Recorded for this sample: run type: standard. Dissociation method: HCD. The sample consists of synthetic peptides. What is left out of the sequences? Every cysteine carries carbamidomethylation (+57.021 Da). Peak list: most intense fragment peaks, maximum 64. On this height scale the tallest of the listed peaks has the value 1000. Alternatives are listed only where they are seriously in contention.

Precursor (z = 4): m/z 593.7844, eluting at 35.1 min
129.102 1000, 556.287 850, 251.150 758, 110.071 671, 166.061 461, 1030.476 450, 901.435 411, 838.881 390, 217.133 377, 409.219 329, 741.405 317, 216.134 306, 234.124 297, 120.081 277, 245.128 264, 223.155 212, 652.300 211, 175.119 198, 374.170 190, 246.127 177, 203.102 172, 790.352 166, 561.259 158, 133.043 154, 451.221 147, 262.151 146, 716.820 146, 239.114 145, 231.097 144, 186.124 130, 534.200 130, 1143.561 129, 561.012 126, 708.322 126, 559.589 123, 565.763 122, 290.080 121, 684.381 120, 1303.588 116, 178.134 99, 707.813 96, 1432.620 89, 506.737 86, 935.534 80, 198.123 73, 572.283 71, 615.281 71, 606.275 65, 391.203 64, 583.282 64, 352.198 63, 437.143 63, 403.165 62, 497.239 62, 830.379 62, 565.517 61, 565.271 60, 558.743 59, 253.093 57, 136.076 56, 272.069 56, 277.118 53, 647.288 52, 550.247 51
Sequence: IHTESKPFECIECGKFFSR
Confidence: 0.99
Formula: C105H158N28O31S2 | Calculated monoisotopic mass: 2371.1089 Da | Share of listed intensity explained: 73% | Backbone bonds with an ion: 15 of 18 | Precursor neutral mass: 2371.108 Da
Marked peaks: [(110.07, "immonium H"), (120.08, "immonium F"), (133.04, "immonium C(cam)"), (175.12, "y1"), (186.12, "internal-GK"), (198.12, "internal-SK-H2O"), (203.10, "internal-TE-CO"), (216.13, "internal-SK"), (217.13, "internal-PF-CO"), (223.16, "a2"), (231.10, "internal-TE"), (239.11, "internal-HT"), (245.13, "internal-PF"), (251.15, "b2"), (262.15, "y2"), (272.07, "internal-EC-H2O"), (277.12, "internal-FE"), (290.08, "internal-EC"), (352.20, "b3"), (374.17, "internal-PFE"), (403.17, "internal-ECI"), (409.22, "y3"), (451.22, "y7(2+)"), (506.74, "y8-H2O(2+)"), (534.20, "internal-PFEC"), (556.29, "y4"), (559.59, "y13(3+)"), (572.28, "y9(2+)"), (615.28, "b10(2+)"), (647.29, "internal-PFECI"), (652.30, "y10(2+)"), (684.38, "y5"), (707.81, "y11-H2O(2+)"), (716.82, "y11(2+)"), (741.41, "y6"), (790.35, "y12(2+)"), (838.88, "y13(2+)"), (901.44, "y7"), (1030.48, "y8"), (1143.56, "y9"), (1303.59, "y10"), (1432.62, "y11")]